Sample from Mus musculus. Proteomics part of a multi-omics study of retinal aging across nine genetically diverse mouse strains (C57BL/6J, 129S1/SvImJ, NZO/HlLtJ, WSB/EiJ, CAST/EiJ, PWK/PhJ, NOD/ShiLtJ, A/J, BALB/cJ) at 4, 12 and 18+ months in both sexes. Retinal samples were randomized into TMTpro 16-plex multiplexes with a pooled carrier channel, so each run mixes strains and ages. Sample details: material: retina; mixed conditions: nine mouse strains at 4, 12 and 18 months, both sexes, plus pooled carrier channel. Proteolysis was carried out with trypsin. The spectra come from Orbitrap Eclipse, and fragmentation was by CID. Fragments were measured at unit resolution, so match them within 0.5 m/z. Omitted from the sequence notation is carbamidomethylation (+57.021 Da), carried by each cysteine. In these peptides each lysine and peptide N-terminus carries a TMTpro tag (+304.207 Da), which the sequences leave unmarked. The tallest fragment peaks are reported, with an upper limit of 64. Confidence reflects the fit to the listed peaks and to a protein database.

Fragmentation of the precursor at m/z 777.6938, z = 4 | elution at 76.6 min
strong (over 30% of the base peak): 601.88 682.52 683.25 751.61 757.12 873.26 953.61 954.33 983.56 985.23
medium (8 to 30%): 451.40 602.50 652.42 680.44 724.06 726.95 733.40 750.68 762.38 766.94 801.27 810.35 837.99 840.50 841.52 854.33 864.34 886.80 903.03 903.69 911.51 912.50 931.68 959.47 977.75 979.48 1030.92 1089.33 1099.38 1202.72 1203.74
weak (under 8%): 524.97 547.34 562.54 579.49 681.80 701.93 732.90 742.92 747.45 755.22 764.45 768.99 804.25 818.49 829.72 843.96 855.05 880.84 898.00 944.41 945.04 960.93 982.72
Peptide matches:
- LEGTLLKPNMVTPGHACTQK: firm
Elemental formula: C118[13C]21H234N30[15N]6O38S2 | Precursor error: +0.3 ppm | Explained intensity: 45% | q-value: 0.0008 | Observed mass: 3106.746 Da | Cleavage: one end was not made by the enzyme | Order not fixed by the main ion series: L1-E2, G3-L5, P8-M10, P13-G14
Peaks accounted for: 451.40 y1; 524.97 y6(2+); 547.34 b2; 579.49 y2; 601.88 y8(2+); 652.42 y9(2+); 680.44 y3; 682.52 b7(2+); 701.93 y10(2+); 733.40 b15(3+); 757.12 b16(3+); 810.35 b17(3+); 818.49 b5; 840.50 y4; 841.52 y4 iso1; 873.26 y13(2+); 886.80 b19(3+); 903.03 b11(2+); 911.51 y5; 912.50 y5 iso1; 931.68 b6; 953.61 b12(2+); 1030.92 b14(2+); 1089.33 y14(2+); 1099.38 b15(2+)